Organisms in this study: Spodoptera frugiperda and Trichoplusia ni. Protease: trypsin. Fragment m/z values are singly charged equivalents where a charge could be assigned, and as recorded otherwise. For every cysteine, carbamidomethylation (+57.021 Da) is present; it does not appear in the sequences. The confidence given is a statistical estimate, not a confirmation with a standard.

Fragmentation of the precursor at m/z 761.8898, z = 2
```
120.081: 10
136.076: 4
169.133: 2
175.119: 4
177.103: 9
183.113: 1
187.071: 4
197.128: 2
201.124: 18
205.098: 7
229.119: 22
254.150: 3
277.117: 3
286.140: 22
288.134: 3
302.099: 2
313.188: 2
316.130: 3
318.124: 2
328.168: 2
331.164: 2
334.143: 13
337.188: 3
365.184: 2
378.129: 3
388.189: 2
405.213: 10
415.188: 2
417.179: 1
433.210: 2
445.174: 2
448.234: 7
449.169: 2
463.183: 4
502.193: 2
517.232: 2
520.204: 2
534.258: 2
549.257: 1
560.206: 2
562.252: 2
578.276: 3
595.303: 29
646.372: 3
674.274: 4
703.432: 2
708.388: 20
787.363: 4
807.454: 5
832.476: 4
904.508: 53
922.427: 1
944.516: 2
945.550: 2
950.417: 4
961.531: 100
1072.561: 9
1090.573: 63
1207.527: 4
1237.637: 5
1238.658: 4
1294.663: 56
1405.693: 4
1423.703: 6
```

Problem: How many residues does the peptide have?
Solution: Number of residues: 13.

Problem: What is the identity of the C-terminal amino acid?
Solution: It is arginine (R).

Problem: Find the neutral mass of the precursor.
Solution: 1521.765 Da, obtained as 2 × (m/z − 1.00728).

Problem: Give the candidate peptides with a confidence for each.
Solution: VEGFEGPVIFLCR (confident, 99%)

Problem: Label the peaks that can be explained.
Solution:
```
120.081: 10 Imm-F
136.076: 4 ?
169.133: 2 internal PV-CO
175.119: 4 y1+
177.103: 9 internal GF-CO
183.113: 1 ?
187.071: 4 internal EG
197.128: 2 internal PV
201.124: 18 a2+
205.098: 7 internal GF
229.119: 22 b2+
254.150: 3 internal GPV
277.117: 3 internal FE
286.140: 22 b3+
288.134: 3 ?
302.099: 2 ?
313.188: 2 ?
316.130: 3 ?
318.124: 2 y2-NH3+
328.168: 2 ?
331.164: 2 ?
334.143: 13 ?
337.188: 3 ?
365.184: 2 ?
378.129: 3 ?
388.189: 2 ?
405.213: 10 a4+
415.188: 2 ?
417.179: 1 ?
433.210: 2 b4+
445.174: 2 ?
448.234: 7 y3+
449.169: 2 ?
463.183: 4 internal EGFE
502.193: 2 ?
517.232: 2 ?
520.204: 2 ?
534.258: 2 a5+
549.257: 1 ?
560.206: 2 ?
562.252: 2 b5+
578.276: 3 y4-NH3+
595.303: 29 y4+
646.372: 3 ?
674.274: 4 ?
703.432: 2 ?
708.388: 20 y5+
787.363: 4 ?
807.454: 5 y6+
832.476: 4 ?
904.508: 53 y7+
922.427: 1 ?
944.516: 2 ?
945.550: 2 ?
950.417: 4 ?
961.531: 100 y8+
1072.561: 9 y9-H2O+
1090.573: 63 y9+
1207.527: 4 ?
1237.637: 5 y10+
1238.658: 4 ?
1294.663: 56 y11+
1405.693: 4 y12-H2O+
1423.703: 6 y12+
```

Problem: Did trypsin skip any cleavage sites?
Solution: It has none.

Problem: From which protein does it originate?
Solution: Adenylyltransferase and sulfurtransferase MOCS3 homolog (LOC113508935, A0A7E5X3X3, Trichoplusia ni), residues 409 to 421.